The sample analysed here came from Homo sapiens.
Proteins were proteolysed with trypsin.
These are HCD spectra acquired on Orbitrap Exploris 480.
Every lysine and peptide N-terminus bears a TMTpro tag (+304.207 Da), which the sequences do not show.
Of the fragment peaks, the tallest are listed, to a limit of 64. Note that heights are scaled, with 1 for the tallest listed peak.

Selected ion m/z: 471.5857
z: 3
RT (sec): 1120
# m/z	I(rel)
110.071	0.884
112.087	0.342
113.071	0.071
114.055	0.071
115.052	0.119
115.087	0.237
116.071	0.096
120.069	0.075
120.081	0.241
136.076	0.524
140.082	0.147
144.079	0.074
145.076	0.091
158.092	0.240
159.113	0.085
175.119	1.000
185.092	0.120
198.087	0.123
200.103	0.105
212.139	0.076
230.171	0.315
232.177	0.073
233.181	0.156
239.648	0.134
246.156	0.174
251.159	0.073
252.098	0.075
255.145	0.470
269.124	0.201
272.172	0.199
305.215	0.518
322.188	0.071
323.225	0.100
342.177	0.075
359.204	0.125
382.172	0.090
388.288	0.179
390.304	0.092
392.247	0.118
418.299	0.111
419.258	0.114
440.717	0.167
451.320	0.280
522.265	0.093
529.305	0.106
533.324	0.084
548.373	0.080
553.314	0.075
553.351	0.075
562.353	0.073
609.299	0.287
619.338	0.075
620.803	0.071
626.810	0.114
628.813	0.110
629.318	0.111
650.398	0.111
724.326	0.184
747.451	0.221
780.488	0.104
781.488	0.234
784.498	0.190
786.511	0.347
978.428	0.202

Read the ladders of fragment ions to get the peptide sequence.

Since the precursor at m/z 471.5857 has charge 3+, its neutral mass is 1411.735 Da.

Stepping through the y ions from the C-terminus, beginning from water plus a proton (19.018):
y1 175.119: +156.101 = R
y2 272.172: +97.053 = P
y3 359.204: +87.032 = S
y4 522.265: +163.061 = Y
y5 609.299: +87.034 = S
y6 724.326: +115.027 = D
Last y ion to whole peptide (MH+): 688.42 = an unassigned stretch

b series, N-terminal end first, starting from the mass of a proton (1.007):
b1 418.299: +417.292 = L/I with the terminal +304.21
b2 533.324: +115.025 = D

Joining the ladders at b 533.324 and y 724.326: 156.10 = R

We match the spectrum to IDRDSYSPR, calculated mass 1411.738 Da. The steps do not tell L from I, so the letters chosen there are not shown by the ladders.

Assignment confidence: 0.99
Explained peaks:
  112.09 imm R-17
  136.08 imm Y
  158.09 y1-17
  175.12 y1
  255.15 y2-17
  272.17 y2
  305.22 tag ion
  342.18 y3-17
  359.20 y3
  390.30 a1
  418.30 b1
  440.72 y7^2
  522.27 y4
  533.32 b2
  609.30 y5
  724.33 y6
  978.43 y8-17